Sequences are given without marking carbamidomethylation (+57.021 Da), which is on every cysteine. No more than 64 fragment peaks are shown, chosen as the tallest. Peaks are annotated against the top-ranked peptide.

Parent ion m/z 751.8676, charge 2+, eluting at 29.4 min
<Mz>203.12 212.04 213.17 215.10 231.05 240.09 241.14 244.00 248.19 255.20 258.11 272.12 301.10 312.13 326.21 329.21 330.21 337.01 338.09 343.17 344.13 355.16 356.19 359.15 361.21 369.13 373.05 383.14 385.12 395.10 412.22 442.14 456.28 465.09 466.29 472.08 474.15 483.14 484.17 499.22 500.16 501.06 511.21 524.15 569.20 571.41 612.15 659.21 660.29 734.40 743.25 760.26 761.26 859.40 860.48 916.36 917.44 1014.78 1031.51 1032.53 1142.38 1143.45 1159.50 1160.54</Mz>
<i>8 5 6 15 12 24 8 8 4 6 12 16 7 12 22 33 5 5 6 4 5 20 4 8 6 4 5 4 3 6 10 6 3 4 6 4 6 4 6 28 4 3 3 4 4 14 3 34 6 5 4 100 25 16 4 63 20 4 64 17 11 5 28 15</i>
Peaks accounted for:
y2+: 272.12
y3+: 329.21
y4+: 442.14
y5+: 499.22
y6+: 659.21
y7+: 760.26
y8+: 859.40
y9+: 916.36
y10+: 1031.51
y11+: 1159.50
b2+: 215.10
b3+: 344.13
b4+: 472.08
y2-NH3+: 255.20
y3-NH3+: 312.13
y11-NH3+: 1142.38
y11-H2O++: 571.41
b3-H2O+: 326.21
b5-H2O+: 569.20
y5+ iso1: 500.16
y6+ iso1: 660.29
y7+ iso1: 761.26
y8+ iso1: 860.48
y9+ iso1: 917.44
y10+ iso1: 1032.53
y11-NH3+ iso1: 1143.45
y11+ iso1: 1160.54
Best hit: LTEQDGVTCGLGPR [99%]
Mods: only the fixed ones; Monoisotopic mass: 1501.7195 Da; Share of listed intensity explained: 71%; Backbone bonds with an ion: 11 of 13; Protein match: Ribosomal RNA small subunit methyltransferase E (rsmE, P54461); Order not shown by the fragments: L1-T2, P13-R14

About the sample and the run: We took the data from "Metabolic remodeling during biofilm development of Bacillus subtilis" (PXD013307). Sample source (organism): Bacillus subtilis subsp. subtilis NCIB 3610 = ATCC 6051 = DSM 10. Peptides were produced with trypsin as the protease. The experiment used HCD for fragmentation. Fragment tolerance: 0.5 m/z.